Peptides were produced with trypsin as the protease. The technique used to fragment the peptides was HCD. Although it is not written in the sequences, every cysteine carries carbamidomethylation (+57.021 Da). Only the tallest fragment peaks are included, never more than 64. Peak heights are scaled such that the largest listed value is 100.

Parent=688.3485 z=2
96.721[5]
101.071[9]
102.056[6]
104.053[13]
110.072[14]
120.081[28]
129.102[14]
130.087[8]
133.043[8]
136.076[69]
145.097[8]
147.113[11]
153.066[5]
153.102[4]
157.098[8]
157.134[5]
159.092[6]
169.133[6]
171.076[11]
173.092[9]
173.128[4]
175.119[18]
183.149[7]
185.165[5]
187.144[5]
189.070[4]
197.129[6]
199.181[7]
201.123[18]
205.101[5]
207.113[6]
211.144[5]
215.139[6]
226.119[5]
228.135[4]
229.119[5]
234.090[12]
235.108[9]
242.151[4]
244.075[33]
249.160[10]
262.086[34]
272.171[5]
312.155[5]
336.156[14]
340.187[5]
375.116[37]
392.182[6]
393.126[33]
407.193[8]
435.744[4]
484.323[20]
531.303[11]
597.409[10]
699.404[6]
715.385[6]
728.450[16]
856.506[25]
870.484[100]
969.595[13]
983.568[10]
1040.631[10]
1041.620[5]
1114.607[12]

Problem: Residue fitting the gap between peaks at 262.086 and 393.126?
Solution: Difference 131.040, in line with methionine (M) (residue mass 131.040).

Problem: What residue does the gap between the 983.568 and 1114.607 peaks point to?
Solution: Observed 131.039, residue mass 131.040, matched to methionine (M).

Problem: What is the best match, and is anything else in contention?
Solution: CTMIPIEWVAR (0.99)

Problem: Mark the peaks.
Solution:
mz,ion
102.056,imm E
104.053,imm M
133.043,a1
159.092,imm W
175.119,y1
183.149,internal-IP-CO
211.144,internal-IP
234.090,a2
244.075,b2-H2O
262.086,b2
340.187,internal-PIE
375.116,b3-H2O
393.126,b3
435.744,y7++
531.303,y4
870.484,y7
983.568,y8
1114.607,y9